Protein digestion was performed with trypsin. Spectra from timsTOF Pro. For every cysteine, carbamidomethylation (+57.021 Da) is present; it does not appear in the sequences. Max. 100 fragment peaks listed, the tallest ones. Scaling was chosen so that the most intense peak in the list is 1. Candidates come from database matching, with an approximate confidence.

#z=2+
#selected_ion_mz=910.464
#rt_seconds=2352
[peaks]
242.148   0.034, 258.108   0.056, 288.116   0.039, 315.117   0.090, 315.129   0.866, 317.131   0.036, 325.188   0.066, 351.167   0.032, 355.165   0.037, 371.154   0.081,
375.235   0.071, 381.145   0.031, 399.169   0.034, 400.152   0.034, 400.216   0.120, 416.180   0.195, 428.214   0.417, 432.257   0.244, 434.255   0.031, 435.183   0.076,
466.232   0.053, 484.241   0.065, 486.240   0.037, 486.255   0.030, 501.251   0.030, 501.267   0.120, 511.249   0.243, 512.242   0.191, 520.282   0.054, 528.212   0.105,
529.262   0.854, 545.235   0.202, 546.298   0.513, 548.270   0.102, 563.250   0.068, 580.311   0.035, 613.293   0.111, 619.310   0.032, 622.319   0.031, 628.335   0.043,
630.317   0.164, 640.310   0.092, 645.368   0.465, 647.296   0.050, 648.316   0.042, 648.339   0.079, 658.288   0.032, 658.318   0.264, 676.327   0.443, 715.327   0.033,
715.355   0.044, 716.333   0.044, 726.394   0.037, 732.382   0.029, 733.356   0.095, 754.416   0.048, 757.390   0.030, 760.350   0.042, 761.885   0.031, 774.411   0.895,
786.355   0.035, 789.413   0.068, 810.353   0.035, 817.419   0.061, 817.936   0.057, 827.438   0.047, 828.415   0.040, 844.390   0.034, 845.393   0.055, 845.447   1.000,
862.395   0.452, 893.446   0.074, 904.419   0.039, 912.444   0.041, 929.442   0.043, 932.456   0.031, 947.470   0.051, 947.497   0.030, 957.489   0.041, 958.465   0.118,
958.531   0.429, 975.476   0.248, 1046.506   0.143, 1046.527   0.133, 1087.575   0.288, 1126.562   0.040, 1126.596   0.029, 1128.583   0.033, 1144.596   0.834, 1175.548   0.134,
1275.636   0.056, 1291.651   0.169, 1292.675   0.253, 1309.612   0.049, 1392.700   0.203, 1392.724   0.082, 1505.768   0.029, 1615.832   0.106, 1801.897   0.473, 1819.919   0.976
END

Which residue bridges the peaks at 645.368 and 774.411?
The gap comes to 129.043. The residue that fits is glutamate (E), residue mass 129.043.

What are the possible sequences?
GEQITFGELAEVNGTVR (prob. 0.99)

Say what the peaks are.
| m/z | ion |
|---|---|
| 242.148 | internal-QI |
| 258.108 | internal-EQ |
| 315.129 | b3 |
| 375.235 | y3 |
| 400.216 | a4 |
| 428.214 | b4 |
| 432.257 | y4 |
| 501.267 | a5 |
| 511.249 | b5-18 |
| 529.262 | b5 |
| 546.298 | y5 |
| 628.335 | y6-17 |
| 645.368 | y6 |
| 648.339 | a6 |
| 658.318 | b6-18 |
| 676.327 | b6 |
| 716.333 | b7-17 |
| 733.356 | b7 |
| 757.390 | y7-17 |
| 774.411 | y7 |
| 827.438 | y8-18 |
| 828.415 | y8-17 |
| 844.390 | b8-18 |
| 845.447 | y8 |
| 862.395 | b8 |
| 958.531 | y9 |
| 975.476 | b9 |
| 1046.506 | b10 |
| 1087.575 | y10 |
| 1126.596 | y11-18 |
| 1144.596 | y11 |
| 1175.548 | b11 |
| 1291.651 | y12 |
| 1392.724 | y13 |
| 1615.832 | y15-18 |
| 1819.919 | prec |

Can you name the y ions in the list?
y3, y4, y5, y6, y7, y8, y9, y10, y11, y12 and y13.

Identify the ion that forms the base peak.
m/z 845.447 is labelled y8, which refers to the last 8 residues (AEVNGTVR), charge 1+.